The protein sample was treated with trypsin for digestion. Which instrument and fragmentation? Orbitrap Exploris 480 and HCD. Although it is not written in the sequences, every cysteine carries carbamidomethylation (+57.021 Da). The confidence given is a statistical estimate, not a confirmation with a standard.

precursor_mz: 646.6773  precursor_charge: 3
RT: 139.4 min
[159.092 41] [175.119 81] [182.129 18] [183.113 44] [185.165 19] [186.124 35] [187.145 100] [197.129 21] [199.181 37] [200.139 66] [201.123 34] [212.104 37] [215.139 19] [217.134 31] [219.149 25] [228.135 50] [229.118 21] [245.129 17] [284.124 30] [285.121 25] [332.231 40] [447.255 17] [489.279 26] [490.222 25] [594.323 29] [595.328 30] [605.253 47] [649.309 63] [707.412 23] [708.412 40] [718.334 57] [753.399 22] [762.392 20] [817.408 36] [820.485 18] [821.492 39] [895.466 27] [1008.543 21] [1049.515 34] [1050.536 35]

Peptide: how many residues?
It contains 17 residues.

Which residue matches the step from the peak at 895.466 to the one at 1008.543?
Peak-to-peak difference 113.077; matches leucine or isoleucine (L/I), residue mass 113.084.

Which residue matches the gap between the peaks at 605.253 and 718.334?
The spacing comes out at 113.081. That corresponds to leucine or isoleucine (L/I), residue mass 113.084.

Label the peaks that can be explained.
175.119 (y1), 490.222 (y4), 605.253 (y5), 718.334 (y6), 817.408 (y7), 215.139 (b2), 895.466 (b8), 1008.543 (b9), 197.129 (b2-18), 187.145 (a2)

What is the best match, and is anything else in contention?
TIDLSHVELLVLDEADR
Conf.: very strong

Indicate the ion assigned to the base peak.
You are looking at a2 at m/z 187.145, which corresponds to the first 2 residues (TI), charge 1+, minus CO.

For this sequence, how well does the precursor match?
The calculated m/z comes out at 646.6775, for an error of -0.3 ppm.

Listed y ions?
y1, y4, y5, y6 and y7.

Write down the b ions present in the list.
b2, b8 and b9.